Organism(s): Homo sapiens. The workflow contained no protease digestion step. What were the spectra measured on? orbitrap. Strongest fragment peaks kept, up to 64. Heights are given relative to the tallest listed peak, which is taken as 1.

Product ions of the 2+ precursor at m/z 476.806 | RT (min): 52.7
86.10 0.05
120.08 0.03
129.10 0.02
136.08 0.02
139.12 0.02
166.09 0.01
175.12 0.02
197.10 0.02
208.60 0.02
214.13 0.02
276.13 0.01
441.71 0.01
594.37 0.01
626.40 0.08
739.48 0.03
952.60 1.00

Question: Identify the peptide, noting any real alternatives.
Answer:
1. GRLPLGIAR (confident)

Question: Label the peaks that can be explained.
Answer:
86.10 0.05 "imm(L/I)"
120.08 0.03 "?"
129.10 0.02 "?"
136.08 0.02 "?"
139.12 0.02 "?"
166.09 0.01 "?"
175.12 0.02 "y1"
197.10 0.02 "b2-NH3"
208.60 0.02 "?"
214.13 0.02 "b2"
276.13 0.01 "?"
441.71 0.01 "?"
594.37 0.01 "b6"
626.40 0.08 "y6"
739.48 0.03 "y7"
952.60 1.00 "precursor"

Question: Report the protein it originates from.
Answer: Calmodulin-binding transcription activator 1 (CAMTA1, Q9Y6Y1), residues 1144 to 1152.